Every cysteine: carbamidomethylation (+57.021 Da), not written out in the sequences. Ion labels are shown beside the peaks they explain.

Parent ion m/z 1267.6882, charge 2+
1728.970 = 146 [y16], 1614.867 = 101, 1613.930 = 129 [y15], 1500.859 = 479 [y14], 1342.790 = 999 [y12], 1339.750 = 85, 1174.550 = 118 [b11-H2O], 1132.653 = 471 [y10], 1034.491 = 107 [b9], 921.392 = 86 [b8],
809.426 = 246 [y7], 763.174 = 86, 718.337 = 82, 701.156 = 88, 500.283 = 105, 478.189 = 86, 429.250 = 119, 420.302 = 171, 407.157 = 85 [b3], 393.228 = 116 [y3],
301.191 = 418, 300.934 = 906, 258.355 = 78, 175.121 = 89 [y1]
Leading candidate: W(diox)TSQSALDLGTPLPLITESVFAR 35%

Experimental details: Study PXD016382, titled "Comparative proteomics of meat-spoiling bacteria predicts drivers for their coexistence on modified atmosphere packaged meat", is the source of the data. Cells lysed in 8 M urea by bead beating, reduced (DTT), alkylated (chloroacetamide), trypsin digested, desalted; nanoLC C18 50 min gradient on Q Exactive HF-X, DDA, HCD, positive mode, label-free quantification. Recorded for this sample: material: bacterial cells; medium: meat simulation medium; time: exponential growth phase. Enzymatic digestion was performed using trypsin. Tandem mass spectra were obtained on Q Exactive HF-X by means of HCD fragmentation.